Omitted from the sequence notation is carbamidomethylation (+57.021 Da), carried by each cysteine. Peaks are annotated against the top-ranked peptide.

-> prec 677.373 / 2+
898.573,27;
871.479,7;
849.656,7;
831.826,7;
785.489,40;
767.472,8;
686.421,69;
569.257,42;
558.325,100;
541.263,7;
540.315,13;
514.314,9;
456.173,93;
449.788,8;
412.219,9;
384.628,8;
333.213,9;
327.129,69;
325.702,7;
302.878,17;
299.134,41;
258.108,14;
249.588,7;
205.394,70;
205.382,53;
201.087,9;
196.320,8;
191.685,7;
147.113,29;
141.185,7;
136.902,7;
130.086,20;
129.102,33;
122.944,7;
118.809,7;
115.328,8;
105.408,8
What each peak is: y1 (147.113) | y3 (333.213) | y6 (558.325) | y7 (686.421) | y8 (785.489) | y9 (898.573) | y9²⁺ (449.788) | y10²⁺ (514.314) | b4 (327.129) | b5 (456.173) | b6 (569.257) | y1-H2O (129.102) | y1-NH3 (130.086) | y6-H2O (540.315) | y8-H2O (767.472) | a4 (299.134) | a6 (541.263) | AE internal (201.087) | GAE internal (258.108) | PGASV internal (412.219)
Likeliest peptide: (pyro)-QSGAELVKPGASVK
Confidence in the match: 0.99
Theoretical neutral mass: 1352.7300 Da
Intensity explained: 73%
Cleavages seen: 7 of 13
Neutral mass: 1352.731 Da

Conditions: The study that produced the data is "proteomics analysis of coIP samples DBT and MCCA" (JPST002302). Sample species: Mus musculus. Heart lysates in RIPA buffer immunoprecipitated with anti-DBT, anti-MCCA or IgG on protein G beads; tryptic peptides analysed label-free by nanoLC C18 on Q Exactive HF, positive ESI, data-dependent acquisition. Sample details: treatment: IgG control pull-down. Proteolysis: trypsin. The peptide ions were fragmented by HCD.